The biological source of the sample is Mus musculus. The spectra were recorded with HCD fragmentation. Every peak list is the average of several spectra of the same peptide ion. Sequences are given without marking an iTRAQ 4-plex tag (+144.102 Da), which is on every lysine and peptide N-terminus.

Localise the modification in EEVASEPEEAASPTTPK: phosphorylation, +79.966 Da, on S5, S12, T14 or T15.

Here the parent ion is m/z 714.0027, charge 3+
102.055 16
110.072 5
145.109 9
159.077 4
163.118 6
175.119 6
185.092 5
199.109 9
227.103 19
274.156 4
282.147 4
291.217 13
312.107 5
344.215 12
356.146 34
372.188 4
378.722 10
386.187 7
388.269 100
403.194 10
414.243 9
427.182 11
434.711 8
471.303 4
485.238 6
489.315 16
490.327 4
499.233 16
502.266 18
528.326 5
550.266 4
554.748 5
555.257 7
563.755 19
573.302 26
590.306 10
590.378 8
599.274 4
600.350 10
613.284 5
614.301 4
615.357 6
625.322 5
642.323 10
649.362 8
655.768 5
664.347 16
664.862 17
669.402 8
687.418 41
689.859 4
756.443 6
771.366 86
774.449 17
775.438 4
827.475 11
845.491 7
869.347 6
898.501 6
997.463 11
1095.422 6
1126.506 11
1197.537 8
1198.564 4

Modification site S5, peptide EEVAS[Phospho]EPEEAASPTTPK. y6 at 774.449, y7 at 845.491 and b6 at 869.347 can be matched with the modification on S5, but not with it on S12. Placement on S5 fits y5²⁺ at 344.215, y5 at 687.418 and y6 at 774.449; placement on T14 does not. Agreement with y3 at 489.315, y5 at 687.418 and y6 at 774.449 is found for S5 but not for T15.

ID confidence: secure, 99%
Ions assigned:
y1: 291.217
y2: 388.269
y3: 489.315
y5: 687.418
y5²⁺: 344.215
y6: 774.449
y7: 845.491
b1: 274.156
b2: 403.194
b3: 502.266
b4: 573.302
b6: 869.347
y3-H2O: 471.303
y5-H2O: 669.402
y6-H2O: 756.443
y6-H2O²⁺: 378.722
y7-H2O: 827.475
y7-H2O²⁺: 414.243
y8-H2O: 898.501
b5-H3PO4: 642.323
b6-H3PO4: 771.366
b8-H3PO4: 997.463
b9-H3PO4: 1126.506
b10-H3PO4: 1197.537
int AS: 159.077
int SP: 185.092
int PT: 199.109
int EP: 227.103
int EPE: 356.146
int PEEA: 427.182
E immonium: 102.055
cleaved tag: 145.109
y3 13C: 490.327